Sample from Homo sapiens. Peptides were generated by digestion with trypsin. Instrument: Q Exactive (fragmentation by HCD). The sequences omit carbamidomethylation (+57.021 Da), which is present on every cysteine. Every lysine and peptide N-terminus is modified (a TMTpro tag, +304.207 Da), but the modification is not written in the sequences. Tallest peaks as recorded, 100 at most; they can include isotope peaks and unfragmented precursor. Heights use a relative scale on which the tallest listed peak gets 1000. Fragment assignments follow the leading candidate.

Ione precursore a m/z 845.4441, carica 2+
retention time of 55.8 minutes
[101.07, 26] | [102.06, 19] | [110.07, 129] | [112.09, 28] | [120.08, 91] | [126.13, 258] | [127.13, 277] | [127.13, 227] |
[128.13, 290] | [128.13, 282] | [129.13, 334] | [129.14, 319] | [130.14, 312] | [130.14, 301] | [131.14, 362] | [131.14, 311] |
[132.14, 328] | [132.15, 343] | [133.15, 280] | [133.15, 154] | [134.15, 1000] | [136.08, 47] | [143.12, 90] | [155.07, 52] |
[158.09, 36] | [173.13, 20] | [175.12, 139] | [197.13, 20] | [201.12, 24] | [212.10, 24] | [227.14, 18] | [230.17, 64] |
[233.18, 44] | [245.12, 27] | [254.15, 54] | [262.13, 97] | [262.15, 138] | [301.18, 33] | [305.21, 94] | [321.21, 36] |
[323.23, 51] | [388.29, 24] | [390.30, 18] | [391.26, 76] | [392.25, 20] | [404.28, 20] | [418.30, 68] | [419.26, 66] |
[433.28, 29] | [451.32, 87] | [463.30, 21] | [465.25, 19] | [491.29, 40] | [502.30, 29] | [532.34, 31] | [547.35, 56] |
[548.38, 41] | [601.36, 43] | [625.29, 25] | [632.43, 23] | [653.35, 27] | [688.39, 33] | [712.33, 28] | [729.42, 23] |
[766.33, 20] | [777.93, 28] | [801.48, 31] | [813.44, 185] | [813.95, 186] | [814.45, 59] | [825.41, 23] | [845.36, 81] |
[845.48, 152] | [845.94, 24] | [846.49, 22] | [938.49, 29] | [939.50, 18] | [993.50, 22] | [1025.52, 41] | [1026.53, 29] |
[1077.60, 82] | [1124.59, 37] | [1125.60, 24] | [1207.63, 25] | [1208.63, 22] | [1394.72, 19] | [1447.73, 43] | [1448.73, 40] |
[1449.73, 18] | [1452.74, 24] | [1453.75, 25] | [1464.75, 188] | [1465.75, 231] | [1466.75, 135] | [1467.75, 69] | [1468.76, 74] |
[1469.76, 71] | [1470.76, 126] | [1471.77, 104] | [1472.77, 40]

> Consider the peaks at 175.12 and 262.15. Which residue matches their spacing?
A residue mass of 87.03, that of serine (S), matches the observed gap of 87.03.

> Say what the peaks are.
y1 +R	175.12
y2 +S	262.15
y5 +SFE	625.29
y6 +S	712.33
y7 +L	825.41
y8 +I	938.49
y9 +S	1025.52
y10 +V	1124.59
b1 +N	419.26
y1-NH3	158.09
y2-NH3	245.12
y11-CH4SO	1207.63
b2-CH4SO	502.30
b3-CH4SO	601.36
b4-CH4SO	688.39
b5-CH4SO	801.48
a1	391.26
precursor-CH4SO++	813.44
immonium E	102.06
immonium R-NH3	112.09
immonium F	120.08
cleaved tag	305.21
reporter	126.13
reporter	127.13
reporter	127.13
reporter	128.13
reporter	128.13
reporter	129.13
reporter	129.14
reporter	130.14
reporter	130.14
reporter	131.14
reporter	131.14
reporter	132.14
reporter	132.15
reporter	133.15
reporter	133.15
reporter	134.15
precursor-CH4SO++ 13C	813.95
precursor-CH4SO++ 13C2	814.45
y8 13C	939.50
y9 13C	1026.53
y10 13C	1125.60
y11-CH4SO 13C	1208.63

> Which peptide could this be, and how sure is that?
NM[Oxidation]VSILSSFESR, confident